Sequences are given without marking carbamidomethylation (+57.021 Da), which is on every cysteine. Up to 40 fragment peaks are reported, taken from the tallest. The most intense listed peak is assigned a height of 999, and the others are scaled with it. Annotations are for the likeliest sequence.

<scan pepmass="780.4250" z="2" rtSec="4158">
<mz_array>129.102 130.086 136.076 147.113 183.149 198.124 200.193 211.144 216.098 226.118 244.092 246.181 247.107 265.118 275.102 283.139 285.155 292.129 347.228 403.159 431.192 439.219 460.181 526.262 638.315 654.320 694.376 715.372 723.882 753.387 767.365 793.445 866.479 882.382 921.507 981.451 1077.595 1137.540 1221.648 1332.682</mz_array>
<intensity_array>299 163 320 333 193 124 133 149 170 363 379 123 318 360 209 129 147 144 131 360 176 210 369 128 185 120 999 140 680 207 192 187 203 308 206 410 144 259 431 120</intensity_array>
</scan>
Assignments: 147.113: y1 +K | 246.181: y2 +V | 347.228: y3 +T | 694.376: y6 +PSY | 793.445: y7 +V | 921.507: y8 +Q | 1077.595: y10 +GV | 1221.648: y12 +GS | 723.882: y14^2+ +PQ | 211.144: b2 +IP | 866.479: b9 | 129.102: y1-H2O | 130.086: y1-NH3 | 1332.682: y13-NH3 | 715.372: y14-NH3^2+ | 183.149: a2 | 198.124: PQ-CO internal | 226.118: PQ internal | 247.107: YT-H2O internal | 265.118: YT internal | 283.139: PQG internal | 285.155: GVQ internal | 526.262: PQGSGV internal | 136.076: Imm-Y
Call: IPQGSGVQVPSYTVK, 99%
Modifications: none; Elemental formula: C70H114N18O22; Monoisotopic mass: 1558.8355 Da; Explained intensity: 63%; Bonds covered: 10 of 14; Source protein: Apolipophorin (GEV33_014302, A0A8J6LD42); Species: Tenebrio molitor; Neutral mass: 1558.835 Da
Likely co-fragmented peptide: EYQGVVDEAQYEK, charge 2, m/z 779.36; its peaks: 439.219: y3 | 638.315: y5 | 882.382: y7 | 981.451: y8 | 1137.540: y10

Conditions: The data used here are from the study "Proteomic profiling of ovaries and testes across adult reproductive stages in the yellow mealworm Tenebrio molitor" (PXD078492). Taxon: Tenebrio molitor. The enzyme used for digestion was trypsin. Spectra were recorded on Q Exactive HF using HCD fragmentation.